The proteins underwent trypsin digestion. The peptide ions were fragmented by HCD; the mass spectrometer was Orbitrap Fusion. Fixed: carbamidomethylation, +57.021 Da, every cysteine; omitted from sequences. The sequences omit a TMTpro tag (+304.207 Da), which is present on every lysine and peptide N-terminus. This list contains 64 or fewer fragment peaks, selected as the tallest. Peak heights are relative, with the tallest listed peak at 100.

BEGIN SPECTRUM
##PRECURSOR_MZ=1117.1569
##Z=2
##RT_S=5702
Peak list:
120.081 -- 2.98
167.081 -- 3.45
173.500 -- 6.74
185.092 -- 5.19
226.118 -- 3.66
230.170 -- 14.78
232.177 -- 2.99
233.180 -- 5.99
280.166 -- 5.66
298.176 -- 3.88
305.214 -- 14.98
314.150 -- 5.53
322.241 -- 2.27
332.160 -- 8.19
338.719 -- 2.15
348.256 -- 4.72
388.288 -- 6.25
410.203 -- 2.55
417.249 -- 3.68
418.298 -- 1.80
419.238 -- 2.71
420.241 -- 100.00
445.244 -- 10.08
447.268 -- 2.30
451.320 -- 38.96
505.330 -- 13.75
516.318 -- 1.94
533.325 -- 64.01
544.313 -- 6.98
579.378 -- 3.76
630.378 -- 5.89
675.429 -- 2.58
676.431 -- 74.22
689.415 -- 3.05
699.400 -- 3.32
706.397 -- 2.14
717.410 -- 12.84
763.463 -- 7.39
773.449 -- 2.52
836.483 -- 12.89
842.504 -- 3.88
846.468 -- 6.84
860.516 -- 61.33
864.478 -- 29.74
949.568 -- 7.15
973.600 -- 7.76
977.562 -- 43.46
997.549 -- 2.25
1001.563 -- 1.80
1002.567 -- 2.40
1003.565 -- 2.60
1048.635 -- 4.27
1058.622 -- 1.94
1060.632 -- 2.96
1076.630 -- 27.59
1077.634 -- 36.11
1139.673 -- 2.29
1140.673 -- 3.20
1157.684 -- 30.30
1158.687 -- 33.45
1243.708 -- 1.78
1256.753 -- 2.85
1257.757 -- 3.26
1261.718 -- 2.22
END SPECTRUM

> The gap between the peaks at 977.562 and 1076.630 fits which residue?
The difference is 99.068, which corresponds to valine (V), residue mass 99.068.

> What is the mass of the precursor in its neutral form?
Applying (m/z − 1.00728) × 2 yields 2232.299 Da.

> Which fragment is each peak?
451.320 -> y1, 579.378 -> y2, 676.431 -> y3, 763.463 -> y4, 860.516 -> y5, 973.600 -> y6, 1060.632 -> y7, 1157.684 -> y8, 1256.753 -> y9, 420.241 -> b1, 533.325 -> b2, 630.378 -> b3, 717.410 -> b4, 864.478 -> b5, 977.562 -> b6, 1076.630 -> b7, 842.504 -> y5-H2O, 1139.673 -> y8-H2O, 699.400 -> b4-H2O, 846.468 -> b5-H2O, 1058.622 -> b7-H2O, 505.330 -> a2, 689.415 -> a4, 836.483 -> a5, 949.568 -> a6, 1048.635 -> a7, 167.081 -> int(PS-H2O), 185.092 -> int(PS), 226.118 -> int(PQ), 280.166 -> int(LPS-H2O), 298.176 -> int(LPS), 314.150 -> int(PSF-H2O), 332.160 -> int(PSF), 410.203 -> int(PSPQ), 445.244 -> int(LPSF), 544.313 -> int(PSFLV), 120.081 -> imm F, 305.214 -> tag ion, 1077.634 -> b7 isotope, 1140.673 -> y8-H2O isotope, 1158.687 -> y8 isotope, 1257.757 -> y9 isotope

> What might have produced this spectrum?
DLPSFLVPSLPSPQK (99%)

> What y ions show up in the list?
y1, y2, y3, y4, y5, y6, y7, y8 and y9.